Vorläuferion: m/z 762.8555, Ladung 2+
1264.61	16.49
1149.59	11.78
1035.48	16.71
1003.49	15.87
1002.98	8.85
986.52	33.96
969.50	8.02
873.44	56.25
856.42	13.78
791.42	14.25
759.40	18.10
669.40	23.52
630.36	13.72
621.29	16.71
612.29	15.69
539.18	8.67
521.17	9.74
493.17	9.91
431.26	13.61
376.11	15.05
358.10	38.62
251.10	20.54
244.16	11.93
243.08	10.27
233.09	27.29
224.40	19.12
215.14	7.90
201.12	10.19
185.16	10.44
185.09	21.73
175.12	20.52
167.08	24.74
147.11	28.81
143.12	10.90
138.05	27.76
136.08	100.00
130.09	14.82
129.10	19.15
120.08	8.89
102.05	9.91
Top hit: EMDYLNEAQNGIK
Certainty: secure, 99%
Modified residues: none
Molecular formula: C64H101N17O24S
Calculated monoisotopic mass: 1523.6926 Da
Mass error: +2.5 ppm
Bonds covered: 8 of 12
Residues the ladder does not order: E1-M2, A8-Q9, N10-I12
Matched peaks:
136.08	imm Y
873.44	y8
358.10	b3-H2O
986.52	y9
147.11	y1
233.09	a2
129.10	y1-H2O
759.40	y7
1264.61	y11
376.11	b3
130.09	y1-NH3
856.42	y8-NH3
630.36	y6
431.26	y4
1149.59	y10
243.08	b2-H2O
102.05	a1
521.17	b4-H2O
539.18	b4
969.50	y9-NH3

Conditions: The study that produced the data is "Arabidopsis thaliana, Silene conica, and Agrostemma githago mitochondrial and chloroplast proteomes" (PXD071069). The study asks how loss of mitochondrial tRNA and ribosomal protein genes has reshaped the mitochondrial translation machinery, by comparing proteomes of purified mitochondria, purified chloroplasts and total leaf tissue across flowering plants with different mitochondrial gene content. Two biological replicates were taken per species and sample type. This subset holds the Arabidopsis thaliana purified chloroplast replicates. Experimental condition: organism: Arabidopsis thaliana; strain: Col-0; material: purified chloroplasts from rosette leaves; time: about 9 weeks after sowing; medium: potting mix, short day (10 h light); extract: PreOmics iST lysis, S-trap tryptic digest. Protein cleavage by trypsin. Run on Q Exactive HF, fragmented with HCD.